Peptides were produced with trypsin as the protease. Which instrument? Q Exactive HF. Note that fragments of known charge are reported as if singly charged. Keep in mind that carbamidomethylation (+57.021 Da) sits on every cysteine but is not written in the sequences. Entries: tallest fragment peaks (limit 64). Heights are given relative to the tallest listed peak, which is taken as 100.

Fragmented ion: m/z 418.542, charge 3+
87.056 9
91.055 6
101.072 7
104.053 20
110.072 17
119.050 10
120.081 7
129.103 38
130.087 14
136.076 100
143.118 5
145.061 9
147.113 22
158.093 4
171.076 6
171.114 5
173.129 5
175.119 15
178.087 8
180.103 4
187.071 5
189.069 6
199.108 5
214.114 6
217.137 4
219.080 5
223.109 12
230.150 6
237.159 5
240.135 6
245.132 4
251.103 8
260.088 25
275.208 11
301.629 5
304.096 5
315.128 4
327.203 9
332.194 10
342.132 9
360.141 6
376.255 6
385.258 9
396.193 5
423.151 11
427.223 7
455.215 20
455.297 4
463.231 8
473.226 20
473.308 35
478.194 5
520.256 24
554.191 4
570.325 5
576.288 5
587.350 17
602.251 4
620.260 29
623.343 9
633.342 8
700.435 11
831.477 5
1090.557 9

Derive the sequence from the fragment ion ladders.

Neutral mass 1252.604 Da (precursor m/z 418.542, 3+).

Here is the y series, read from the C-terminus and starting from water plus a proton (19.018):
y1 147.113: +128.095 = K
y2 275.208: +128.095 = K
y3 376.255: +101.047 = T
y4 473.308: +97.053 = P
y5 587.350: +114.042 = N
y6 700.435: +113.085 = L/I
y7 831.477: +131.042 = M
y 1090.557: +259.080 = tentatively C(+57.02) + V, or M + Q, order unknown
Step from the last y ion to MH+: 163.05 = Y

b ions read from the N-terminal end; the starting point is a proton (1.007):
b2 251.103: +250.096 = tentatively S + Y, order unknown
b4 423.151: +172.048 = tentatively D + G, order unknown
b5 554.191: +131.040 = M

The complement of y 1090.557 lies 87.04 from b 251.103: S

What the steps support is YS[172.048]MLNPTKK; they leave the rest open. Read L as L or I.

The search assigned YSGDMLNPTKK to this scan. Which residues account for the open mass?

172.048 Da is GD, whose residues add up to 172.048.
Whole peptide: calculated 1252.612 Da, measured 1252.604.

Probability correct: 99%
Interpreted peaks: 87.056 -> Imm-N | 104.053 -> Imm-M | 129.103 -> y(1)-18 | 130.087 -> y(1)-17 | 136.076 -> Imm-Y | 145.061 -> internal SG | 147.113 -> y(1) | 171.114 -> internal PT-28 | 199.108 -> internal PT | 217.137 -> internal ML-28 | 223.109 -> a(2) | 230.150 -> internal TK | 237.159 -> y(4)^2 | 245.132 -> internal ML | 251.103 -> b(2) | 260.088 -> internal SGD | 275.208 -> y(2) | 304.096 -> internal GDM | 327.203 -> internal PTK | 376.255 -> y(3) | 423.151 -> b(4) | 455.297 -> y(4)-18 | 473.308 -> y(4) | 554.191 -> b(5) | 570.325 -> y(5)-17 | 587.350 -> y(5) | 700.435 -> y(6) | 831.477 -> y(7) | 1090.557 -> y(10)